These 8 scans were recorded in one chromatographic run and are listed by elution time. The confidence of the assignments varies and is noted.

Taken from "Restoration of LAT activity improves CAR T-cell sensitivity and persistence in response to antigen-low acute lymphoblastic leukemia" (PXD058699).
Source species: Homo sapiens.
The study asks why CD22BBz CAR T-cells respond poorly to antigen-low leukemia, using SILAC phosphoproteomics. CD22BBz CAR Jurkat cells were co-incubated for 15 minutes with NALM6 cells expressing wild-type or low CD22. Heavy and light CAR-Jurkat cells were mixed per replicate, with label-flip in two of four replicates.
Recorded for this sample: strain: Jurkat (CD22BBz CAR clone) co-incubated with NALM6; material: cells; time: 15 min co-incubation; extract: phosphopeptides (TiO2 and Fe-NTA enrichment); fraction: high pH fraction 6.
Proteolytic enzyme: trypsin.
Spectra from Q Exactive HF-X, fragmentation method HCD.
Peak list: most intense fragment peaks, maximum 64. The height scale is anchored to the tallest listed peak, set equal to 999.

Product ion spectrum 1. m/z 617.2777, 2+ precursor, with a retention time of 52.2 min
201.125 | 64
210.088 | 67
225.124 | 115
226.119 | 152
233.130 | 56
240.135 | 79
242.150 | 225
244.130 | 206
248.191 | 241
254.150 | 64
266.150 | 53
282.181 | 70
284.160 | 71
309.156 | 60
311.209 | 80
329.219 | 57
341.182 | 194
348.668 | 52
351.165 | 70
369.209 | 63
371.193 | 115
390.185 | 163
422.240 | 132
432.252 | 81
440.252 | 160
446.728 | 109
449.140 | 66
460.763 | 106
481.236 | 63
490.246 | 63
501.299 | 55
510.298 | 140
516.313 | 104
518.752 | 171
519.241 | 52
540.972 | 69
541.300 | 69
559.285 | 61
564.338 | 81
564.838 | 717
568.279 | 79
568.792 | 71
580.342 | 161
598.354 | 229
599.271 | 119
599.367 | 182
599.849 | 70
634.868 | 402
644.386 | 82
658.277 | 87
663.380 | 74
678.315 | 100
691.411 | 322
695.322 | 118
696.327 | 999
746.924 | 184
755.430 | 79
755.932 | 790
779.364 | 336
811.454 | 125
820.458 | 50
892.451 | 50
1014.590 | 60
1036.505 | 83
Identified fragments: y2 +PK(+4.03) at 248.191, y5 +PSS(+79.97) at 599.271, y6 +P at 696.327, y6(2+) at 348.668, b3 +VGS at 244.130, y5-H3PO4 at 501.299, y6-H3PO4 at 598.354, y6-H2O at 678.315, y7-H3PO4 at 779.364, y7-H3PO4(2+) at 390.185, y8-H3PO4 at 892.451, y8-H3PO4(2+) at 446.728, y9-H3PO4(2+) at 490.246, y10-H3PO4 at 1036.505, y10-H3PO4(2+) at 518.752, b3-H2O at 226.119, b5-H3PO4 at 440.252, internal-PPSS(+79.97) at 449.140
Best candidate: VGSLT(+79.97)PPSS(+79.97)PK(+4.03), probable, 85% or VGSLT(+79.97)PPS(+79.97)SPK(+4.03), unlikely, 15%

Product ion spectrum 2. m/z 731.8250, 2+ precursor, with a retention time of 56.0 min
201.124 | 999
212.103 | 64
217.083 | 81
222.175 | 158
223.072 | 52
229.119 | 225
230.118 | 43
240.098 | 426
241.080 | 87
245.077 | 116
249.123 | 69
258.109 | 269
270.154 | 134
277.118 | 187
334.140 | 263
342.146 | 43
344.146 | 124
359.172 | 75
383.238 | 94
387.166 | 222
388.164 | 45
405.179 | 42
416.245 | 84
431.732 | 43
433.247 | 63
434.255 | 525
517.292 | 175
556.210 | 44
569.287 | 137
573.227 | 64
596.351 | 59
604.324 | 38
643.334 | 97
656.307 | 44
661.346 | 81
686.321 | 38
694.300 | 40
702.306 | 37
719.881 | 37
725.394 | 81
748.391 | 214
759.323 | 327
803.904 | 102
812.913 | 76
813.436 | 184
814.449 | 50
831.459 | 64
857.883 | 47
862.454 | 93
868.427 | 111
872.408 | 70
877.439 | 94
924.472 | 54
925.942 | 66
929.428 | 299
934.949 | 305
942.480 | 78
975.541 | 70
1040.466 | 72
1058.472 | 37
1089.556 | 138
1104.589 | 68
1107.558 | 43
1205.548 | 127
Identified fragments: y2 +AK(+4.03) at 222.175, y4 +PD at 434.255, y6 +ST(+79.97) at 702.306, y7 +G at 759.323, y8 +L at 872.408, y9 +G at 929.428, y10 +E at 1058.472, y11 +F at 1205.548, b2 +EQ at 258.109, b3 +F at 405.179, y4-H2O at 416.245, y5-H3PO4 at 517.292, y6-H3PO4 at 604.324, y7-H3PO4 at 661.346, y9-H3PO4 at 831.459, y10-H2O at 1040.466, y11-H3PO4 at 1107.558, b2-H2O at 240.098, b2-NH3 at 241.080, b3-H2O at 387.166, b5-H2O at 573.227, b6-H2O at 686.321, internal-FE-CO at 249.123, internal-FE at 277.118, internal-FEG at 334.140
Best candidate: EQFEGLGST(+79.97)PDAK(+4.03), likely, 80% or EQFEGLGS(+79.97)TPDAK(+4.03), unlikely, 20%

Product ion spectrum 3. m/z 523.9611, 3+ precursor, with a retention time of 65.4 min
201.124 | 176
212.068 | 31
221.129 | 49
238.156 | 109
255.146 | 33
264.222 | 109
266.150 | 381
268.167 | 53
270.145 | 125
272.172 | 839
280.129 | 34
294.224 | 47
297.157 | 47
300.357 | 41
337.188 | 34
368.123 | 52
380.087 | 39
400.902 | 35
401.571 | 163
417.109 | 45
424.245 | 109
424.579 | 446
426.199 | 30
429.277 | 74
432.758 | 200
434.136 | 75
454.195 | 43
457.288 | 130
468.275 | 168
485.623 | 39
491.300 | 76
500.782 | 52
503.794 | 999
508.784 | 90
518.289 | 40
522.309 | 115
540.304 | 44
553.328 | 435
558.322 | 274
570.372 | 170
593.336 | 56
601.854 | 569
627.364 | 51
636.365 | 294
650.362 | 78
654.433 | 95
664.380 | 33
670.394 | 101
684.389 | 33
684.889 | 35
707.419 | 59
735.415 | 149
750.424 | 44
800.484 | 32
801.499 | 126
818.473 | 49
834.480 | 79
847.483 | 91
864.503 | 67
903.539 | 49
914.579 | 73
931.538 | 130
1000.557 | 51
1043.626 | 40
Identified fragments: y2 +LK(+4.03) at 264.222, y4 +EE at 522.309, y5 +K(+4.03) at 654.433, y6 +F at 801.499, y7 +L at 914.579, y8 +E at 1043.626, y10-NH3(2+) at 627.364, y11-H3PO4(2+) at 670.394, b4-H3PO4 at 429.277, b5-H3PO4 at 558.322, b7-H3PO4 at 818.473, parent-H3PO4(3+) at 491.300, parent-NH3(3+) at 518.289
Best candidate: K(+4.03)S(+79.97)NLELFK(+4.03)EELK(+4.03), probable, 90%

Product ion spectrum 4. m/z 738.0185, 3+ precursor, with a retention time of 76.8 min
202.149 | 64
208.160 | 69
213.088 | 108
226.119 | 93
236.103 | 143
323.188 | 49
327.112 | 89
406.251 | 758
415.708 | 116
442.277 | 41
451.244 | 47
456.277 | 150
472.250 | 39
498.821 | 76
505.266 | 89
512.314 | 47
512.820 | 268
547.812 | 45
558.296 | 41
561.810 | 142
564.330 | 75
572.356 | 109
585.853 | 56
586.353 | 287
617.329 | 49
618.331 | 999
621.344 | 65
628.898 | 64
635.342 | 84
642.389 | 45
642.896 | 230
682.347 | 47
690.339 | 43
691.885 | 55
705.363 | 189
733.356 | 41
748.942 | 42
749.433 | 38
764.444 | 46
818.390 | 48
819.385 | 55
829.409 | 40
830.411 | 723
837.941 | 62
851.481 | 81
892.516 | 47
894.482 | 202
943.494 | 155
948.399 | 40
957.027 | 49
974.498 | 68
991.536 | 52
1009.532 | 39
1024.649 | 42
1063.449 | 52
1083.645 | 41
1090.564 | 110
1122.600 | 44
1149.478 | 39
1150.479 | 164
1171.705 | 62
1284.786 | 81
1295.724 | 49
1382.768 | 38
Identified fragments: y2 +GK(+4.03) at 208.160, y3 +D at 323.188, y4 +Q at 451.244, y5 +L at 564.330, y7 +SI at 764.444, y8 +S at 851.481, y15(2+) at 837.941, y16(2+) +L at 894.482, y17(2+) +C(+57.02) at 974.498, y18(3+) +P at 682.347, b3-H3PO4 at 327.112, parent-H3PO4(3+) at 705.363
Best candidate: S(+79.97)PC(+57.02)LDR(+6.02)PSFSQSSILQDGK(+4.03), probable, 90%

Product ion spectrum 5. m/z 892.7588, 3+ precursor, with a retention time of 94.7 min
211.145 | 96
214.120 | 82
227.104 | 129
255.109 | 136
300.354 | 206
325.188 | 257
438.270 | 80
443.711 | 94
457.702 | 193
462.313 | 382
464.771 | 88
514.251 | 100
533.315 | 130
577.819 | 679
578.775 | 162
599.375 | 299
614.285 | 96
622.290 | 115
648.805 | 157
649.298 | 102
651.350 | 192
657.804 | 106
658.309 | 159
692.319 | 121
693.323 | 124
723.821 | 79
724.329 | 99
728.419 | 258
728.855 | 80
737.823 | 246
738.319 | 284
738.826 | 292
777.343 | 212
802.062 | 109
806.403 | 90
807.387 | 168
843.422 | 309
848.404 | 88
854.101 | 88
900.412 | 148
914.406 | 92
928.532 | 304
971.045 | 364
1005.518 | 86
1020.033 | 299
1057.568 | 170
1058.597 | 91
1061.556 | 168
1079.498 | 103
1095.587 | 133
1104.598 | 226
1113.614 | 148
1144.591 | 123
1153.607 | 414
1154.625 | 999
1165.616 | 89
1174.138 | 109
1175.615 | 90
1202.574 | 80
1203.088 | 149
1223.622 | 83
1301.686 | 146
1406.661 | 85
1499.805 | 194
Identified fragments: y4 at 462.313, y5 +H at 599.375, y6 +E at 728.419, y8 +SI at 928.532, y8(2+) at 464.771, y9 +E at 1057.568, y10 +P at 1154.625, y10(2+) at 577.819, y11 +F at 1301.686, y11(2+) at 651.350, y13 +PT at 1499.805, y17(2+) at 1020.033, y20(2+) +PST(+79.97) at 1202.574, y17-H3PO4(2+) at 971.045, y18-H3PO4(2+) at 1061.556, y20-H3PO4(2+) at 1153.607, b3-H2O at 255.109, b10-H3PO4 at 1079.498, internal-PL at 211.145, internal-PE at 227.104, internal-PESIEH at 693.323
Best candidate: GSQPST(+79.97)PR(+6.02)LS(+79.97)PTFPESIEHPLAR(+6.02), probable, 95%

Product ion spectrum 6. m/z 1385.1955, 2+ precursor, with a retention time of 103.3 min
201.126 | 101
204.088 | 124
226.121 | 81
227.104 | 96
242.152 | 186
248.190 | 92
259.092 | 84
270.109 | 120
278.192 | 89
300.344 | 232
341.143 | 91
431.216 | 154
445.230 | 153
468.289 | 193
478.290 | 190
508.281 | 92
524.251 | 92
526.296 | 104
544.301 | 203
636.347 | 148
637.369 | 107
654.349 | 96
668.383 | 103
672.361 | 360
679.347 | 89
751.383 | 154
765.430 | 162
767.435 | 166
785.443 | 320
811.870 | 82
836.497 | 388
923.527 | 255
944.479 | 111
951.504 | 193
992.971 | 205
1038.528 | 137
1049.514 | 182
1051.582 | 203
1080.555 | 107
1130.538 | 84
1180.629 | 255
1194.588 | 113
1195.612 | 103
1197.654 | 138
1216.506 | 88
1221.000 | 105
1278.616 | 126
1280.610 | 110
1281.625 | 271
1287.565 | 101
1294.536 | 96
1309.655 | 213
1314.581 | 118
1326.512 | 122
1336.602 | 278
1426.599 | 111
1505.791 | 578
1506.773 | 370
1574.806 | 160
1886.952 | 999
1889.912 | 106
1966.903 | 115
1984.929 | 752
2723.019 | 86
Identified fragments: y4 at 468.289, y8 at 836.497, y9 +S at 923.527, y10 +Q at 1051.582, y11 +E at 1180.629, y12 +E at 1309.655, y14 +PV at 1505.791, y18 at 1984.929, y18(2+) at 992.971, y19(2+) +L at 1049.514, b2 +VT at 201.126, b4 +TE at 431.216, b5 +I at 544.301, b6 +Q at 672.361, b7 +L at 785.443, y15-H3PO4 at 1574.806, y18-H3PO4 at 1886.952, y18-H2O at 1966.903, b5-H2O at 526.296, b6-H2O at 654.349, b7-H2O at 767.435, b9-H2O at 951.504, b10-NH3 at 1080.555, internal-IQ at 242.152, internal-EE at 259.092, internal-TTEI at 445.230
Best candidate: VTTEIQLPSQS(+79.97)PVEEQSPASLSSLR(+6.02), confident, 98%

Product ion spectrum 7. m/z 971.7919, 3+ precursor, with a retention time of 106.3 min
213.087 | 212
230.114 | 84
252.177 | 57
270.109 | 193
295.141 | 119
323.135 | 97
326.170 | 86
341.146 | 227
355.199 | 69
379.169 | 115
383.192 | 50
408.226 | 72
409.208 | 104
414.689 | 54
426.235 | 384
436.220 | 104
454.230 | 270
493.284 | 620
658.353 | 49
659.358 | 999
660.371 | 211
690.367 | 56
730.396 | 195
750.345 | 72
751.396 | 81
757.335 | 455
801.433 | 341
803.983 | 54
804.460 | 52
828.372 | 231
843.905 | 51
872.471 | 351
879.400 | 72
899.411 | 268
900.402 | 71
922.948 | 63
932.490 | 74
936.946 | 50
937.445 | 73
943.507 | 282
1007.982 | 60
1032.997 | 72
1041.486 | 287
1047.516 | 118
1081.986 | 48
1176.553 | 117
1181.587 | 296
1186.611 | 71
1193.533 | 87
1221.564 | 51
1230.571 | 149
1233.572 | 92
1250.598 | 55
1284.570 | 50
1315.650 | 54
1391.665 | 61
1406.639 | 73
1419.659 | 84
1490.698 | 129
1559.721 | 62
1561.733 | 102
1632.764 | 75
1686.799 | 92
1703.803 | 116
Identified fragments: y2 +AR(+6.02) at 252.177, y5 +PGS at 493.284, y7 +PS(+79.97) at 757.335, y7(2+) at 379.169, y8 +A at 828.372, y8(2+) at 414.689, y9 +A at 899.411, y11 +AA at 1041.486, y21(2+) at 1081.986, y24(2+) +PSL at 1230.571, b4 at 341.146, b5 +L at 454.230, b8 +PSL at 751.396, b17 at 1686.799, b17(2+) at 843.905, b18(2+) +W at 936.946, b20(2+) +AA at 1007.982, y7-H3PO4 at 659.358, y8-H3PO4 at 730.396, y9-H3PO4 at 801.433, y10-H3PO4 at 872.471, y11-H3PO4 at 943.507, y13-H3PO4 at 1186.611, y14-H3PO4 at 1315.650, y16-H3PO4 at 1559.721, y21-H3PO4(2+) at 1032.997, y24-H3PO4(2+) at 1181.587, y24-H2O(2+) at 1221.564, b4-H2O at 323.135, b5-H2O at 436.220, a5 at 426.235, internal-PD at 213.087, internal-GPD at 270.109, internal-PDL at 326.170, internal-GPDL at 383.192, b18(2+) 13C at 937.445
Best candidate: AGPDLPSLPSHALEDEGWAAAAPS(+79.97)PGSAR(+6.02), confident, 98%

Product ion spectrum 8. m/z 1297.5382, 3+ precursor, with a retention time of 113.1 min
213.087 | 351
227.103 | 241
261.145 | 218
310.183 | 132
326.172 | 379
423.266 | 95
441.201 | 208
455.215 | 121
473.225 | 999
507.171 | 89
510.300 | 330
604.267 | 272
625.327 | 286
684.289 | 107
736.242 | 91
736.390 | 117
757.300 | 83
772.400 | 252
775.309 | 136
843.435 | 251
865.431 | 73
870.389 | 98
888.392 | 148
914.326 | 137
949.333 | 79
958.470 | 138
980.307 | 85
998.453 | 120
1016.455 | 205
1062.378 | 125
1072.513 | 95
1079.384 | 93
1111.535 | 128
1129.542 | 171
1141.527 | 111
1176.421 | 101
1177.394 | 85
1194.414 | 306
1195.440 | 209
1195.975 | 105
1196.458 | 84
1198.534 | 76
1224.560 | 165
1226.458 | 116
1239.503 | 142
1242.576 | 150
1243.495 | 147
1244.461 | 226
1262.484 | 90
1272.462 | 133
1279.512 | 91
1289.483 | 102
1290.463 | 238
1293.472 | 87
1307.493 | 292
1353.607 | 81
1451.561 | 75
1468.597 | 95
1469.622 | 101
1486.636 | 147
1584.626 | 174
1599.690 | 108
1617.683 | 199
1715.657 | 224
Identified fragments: y2 +ER(+6.02) at 310.183, y3 +L at 423.266, y4 +S at 510.300, y5 +D at 625.327, y6 +F at 772.400, y7 +A at 843.435, y8 +D at 958.470, y9 +N at 1072.513, y10 +S(+79.97) at 1239.503, y13 +DET at 1584.626, b8 at 775.309, b9 +L at 888.392, b11 +GA at 1016.455, b12 +L at 1129.542, y10-H3PO4 at 1141.527, y11-H3PO4 at 1242.576, y12-H2O at 1451.561, y13-H3PO4 at 1486.636, y23-NH3(2+) at 1272.462, y31-H3PO4(2+) at 1617.683, y32-NH3(2+) at 1715.657, b8-H2O at 757.300, b9-H2O at 870.389, b11-H2O at 998.453, b12-H2O at 1111.535
Best candidate: LSGEGDTDLGALSNDGSDDGPSVM(+15.99)DETS(+79.97)NDAFDSLER(+6.02), probable, 85%